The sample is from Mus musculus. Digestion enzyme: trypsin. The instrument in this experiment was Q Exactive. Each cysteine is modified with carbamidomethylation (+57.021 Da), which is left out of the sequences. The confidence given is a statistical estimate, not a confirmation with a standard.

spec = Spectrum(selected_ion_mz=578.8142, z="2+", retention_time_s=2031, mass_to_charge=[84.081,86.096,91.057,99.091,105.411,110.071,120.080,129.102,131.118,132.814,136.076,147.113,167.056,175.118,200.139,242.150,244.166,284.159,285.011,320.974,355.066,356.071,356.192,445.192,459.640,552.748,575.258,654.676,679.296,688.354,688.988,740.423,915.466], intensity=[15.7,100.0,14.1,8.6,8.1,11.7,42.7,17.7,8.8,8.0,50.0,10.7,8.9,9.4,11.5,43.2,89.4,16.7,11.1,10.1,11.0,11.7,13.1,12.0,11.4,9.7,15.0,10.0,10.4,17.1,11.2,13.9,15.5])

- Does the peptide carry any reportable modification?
  Nope.

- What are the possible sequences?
  IQNILSEDPK (near certain)

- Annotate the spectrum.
  86.096 imm(L/I); 244.166 y2; 242.150 b2; 129.102 y1-18; 688.354 y6; 84.081 imm(K-17); 915.466 y8; 356.192 b3; 445.192 int LSED; 147.113 y1

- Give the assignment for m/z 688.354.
  The peak at m/z 688.354 is the ion y6, which here means the last 6 residues (LSEDPK), charge 1+.

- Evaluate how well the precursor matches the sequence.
  The theoretical m/z is 578.8141, which gives an error of +0.3 ppm.